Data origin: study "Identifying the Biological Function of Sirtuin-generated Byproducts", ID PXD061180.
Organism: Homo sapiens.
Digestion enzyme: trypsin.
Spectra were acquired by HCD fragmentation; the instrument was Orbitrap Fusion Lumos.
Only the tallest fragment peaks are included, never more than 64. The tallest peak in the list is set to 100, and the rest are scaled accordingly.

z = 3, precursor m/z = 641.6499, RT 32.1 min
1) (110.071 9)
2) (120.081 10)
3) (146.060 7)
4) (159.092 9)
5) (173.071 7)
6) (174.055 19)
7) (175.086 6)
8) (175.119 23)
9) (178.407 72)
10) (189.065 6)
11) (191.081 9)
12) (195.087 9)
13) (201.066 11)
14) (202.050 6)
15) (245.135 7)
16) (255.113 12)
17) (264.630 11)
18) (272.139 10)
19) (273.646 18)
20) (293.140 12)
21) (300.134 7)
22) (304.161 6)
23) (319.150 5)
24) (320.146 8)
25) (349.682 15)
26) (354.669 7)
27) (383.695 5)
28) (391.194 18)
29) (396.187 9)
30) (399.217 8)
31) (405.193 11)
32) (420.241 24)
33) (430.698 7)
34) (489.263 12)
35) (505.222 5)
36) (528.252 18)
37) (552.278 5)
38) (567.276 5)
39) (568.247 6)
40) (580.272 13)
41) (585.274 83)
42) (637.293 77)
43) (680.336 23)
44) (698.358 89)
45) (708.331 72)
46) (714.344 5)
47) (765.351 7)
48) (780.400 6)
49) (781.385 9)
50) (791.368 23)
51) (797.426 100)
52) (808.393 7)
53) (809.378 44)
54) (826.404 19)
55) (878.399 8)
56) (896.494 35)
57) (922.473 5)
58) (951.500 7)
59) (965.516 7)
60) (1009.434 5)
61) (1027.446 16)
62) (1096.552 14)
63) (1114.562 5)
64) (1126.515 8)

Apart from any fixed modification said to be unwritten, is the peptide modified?
Yes, the peptide bears a TMTpro tag on the N-terminus, carbamidomethylation on C2 and dioxidation on W6.

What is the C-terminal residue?
It is arginine (R).

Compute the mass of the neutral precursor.
Multiplying (m/z − 1.00728) by 3 gives a neutral mass of 1921.928 Da.

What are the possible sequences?
(tmtpro)-DC(cam)GATW(diox)VVLGHSER [90%]

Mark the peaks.
- 110.07: H immonium
- 159.09: W immonium
- 175.12: y1
- 195.09: int(GH)
- 264.63: y4++
- 293.14: y5++
- 304.16: y2
- 349.68: y6++
- 391.19: y3
- 399.22: y7++
- 420.24: b1
- 528.25: y4
- 552.28: a2
- 568.25: y5-NH3
- 580.27: b2
- 585.27: y5
- 637.29: b3
- 680.34: a4
- 698.36: y6
- 708.33: b4
- 780.40: y7-NH3
- 781.39: a5
- 791.37: b5-H2O
- 797.43: y7
- 809.38: b5
- 896.49: y8
- 1009.43: b6-H2O
- 1027.45: b6
- 1096.55: y9-H2O
- 1114.56: y9
- 1126.52: b7